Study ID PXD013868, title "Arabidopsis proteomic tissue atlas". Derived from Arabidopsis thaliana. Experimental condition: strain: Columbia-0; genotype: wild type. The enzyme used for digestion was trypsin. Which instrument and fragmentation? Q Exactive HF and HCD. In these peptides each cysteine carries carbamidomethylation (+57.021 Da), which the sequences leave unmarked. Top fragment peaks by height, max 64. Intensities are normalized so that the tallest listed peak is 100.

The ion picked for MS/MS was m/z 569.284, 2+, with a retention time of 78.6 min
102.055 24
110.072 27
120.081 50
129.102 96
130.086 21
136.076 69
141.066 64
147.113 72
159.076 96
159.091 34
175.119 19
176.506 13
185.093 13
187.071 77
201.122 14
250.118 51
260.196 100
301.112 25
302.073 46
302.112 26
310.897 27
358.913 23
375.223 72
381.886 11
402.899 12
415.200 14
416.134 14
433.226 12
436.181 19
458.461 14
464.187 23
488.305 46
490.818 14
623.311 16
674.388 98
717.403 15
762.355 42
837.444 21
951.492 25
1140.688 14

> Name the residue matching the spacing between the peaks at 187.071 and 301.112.
The spacing of 114.041 matches asparagine (N), whose residue mass is 114.043.

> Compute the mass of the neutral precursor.
Multiplying (m/z − 1.00728) by 2 gives a neutral mass of 1136.553 Da.

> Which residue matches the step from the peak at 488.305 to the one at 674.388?
Gap: 186.083 | Match: tryptophan (W) | Residue mass: 186.079

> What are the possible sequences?
GENYWIDIK, probability 99%

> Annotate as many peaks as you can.
imm(E) 102.055 | y1-18 129.102 | y1-17 130.086 | imm(Y) 136.076 | y1 147.113 | a2 159.076 | imm(W) 159.091 | b2 187.071 | y2 260.196 | b3 301.112 | y3 375.223 | y4 488.305 | y5 674.388 | y6 837.444 | y7 951.492

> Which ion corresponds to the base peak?
The annotation at m/z 260.196 is y2, which stands for the last 2 residues (IK), charge 1+.